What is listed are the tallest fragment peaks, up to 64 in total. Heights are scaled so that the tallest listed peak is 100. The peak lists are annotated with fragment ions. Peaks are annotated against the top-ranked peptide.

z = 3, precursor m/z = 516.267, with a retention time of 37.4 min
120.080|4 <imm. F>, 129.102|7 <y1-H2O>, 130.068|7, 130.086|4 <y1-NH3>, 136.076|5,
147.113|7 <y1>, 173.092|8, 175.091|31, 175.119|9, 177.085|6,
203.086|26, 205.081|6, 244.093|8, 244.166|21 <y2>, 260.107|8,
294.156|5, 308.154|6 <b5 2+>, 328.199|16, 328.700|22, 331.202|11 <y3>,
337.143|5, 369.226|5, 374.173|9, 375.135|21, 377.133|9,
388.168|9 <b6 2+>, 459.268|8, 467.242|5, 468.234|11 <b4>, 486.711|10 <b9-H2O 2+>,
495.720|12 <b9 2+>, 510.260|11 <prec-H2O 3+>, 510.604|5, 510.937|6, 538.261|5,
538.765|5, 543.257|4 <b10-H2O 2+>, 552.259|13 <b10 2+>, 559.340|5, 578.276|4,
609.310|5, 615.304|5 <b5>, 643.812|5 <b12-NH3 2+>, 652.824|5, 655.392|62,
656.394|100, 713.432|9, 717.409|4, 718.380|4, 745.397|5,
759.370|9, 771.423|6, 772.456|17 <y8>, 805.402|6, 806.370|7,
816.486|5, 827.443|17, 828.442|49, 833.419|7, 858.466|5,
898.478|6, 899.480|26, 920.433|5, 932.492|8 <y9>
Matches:
1. SSRHFC[+57.0215]GGTLISPK (confident)
Monoisotopic mass: 1545.7722 Da
Share of listed intensity explained: 22%
Residues whose order the peaks leave open: S1-H4, G7-T9
Probable co-eluting peptide: MAGDPVANVR/2 at m/z 515.26, with y1 175.119, b2 203.086, b3 260.107, b4 375.135, y4 459.268, y6 655.392, y8 827.443, y9 898.478

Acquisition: Protein cleavage by trypsin. Spectra were recorded on Orbitrap Fusion Lumos using HCD fragmentation.